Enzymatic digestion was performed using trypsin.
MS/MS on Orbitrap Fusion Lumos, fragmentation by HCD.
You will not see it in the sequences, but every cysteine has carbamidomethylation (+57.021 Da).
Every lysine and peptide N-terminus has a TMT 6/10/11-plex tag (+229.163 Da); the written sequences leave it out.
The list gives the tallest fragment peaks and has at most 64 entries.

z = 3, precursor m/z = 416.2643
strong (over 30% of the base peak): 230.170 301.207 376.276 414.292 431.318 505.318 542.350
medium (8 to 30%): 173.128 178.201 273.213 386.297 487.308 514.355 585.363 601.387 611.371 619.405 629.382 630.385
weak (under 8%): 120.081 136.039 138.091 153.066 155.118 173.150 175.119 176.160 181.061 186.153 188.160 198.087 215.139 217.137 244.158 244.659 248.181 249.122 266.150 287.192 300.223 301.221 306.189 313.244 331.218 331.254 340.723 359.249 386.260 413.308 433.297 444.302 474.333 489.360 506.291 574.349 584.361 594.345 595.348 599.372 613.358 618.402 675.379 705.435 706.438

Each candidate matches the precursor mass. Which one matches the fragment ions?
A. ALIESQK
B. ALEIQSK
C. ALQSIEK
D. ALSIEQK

Chosen: C (ALQSIEK).

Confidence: near certain, 99%
Peaks accounted for:
cleaved tag 230.170
y2-H2O²⁺ 244.158
a1 273.213
b1 301.207
y1-NH3 359.249
y1 376.276
a2 386.297
b2 414.292
y2-H2O 487.308
y2 505.318
a3 514.355
b3 542.350
a4 601.387
b4-H2O 611.371
y3 618.402
b4 629.382
y4 705.435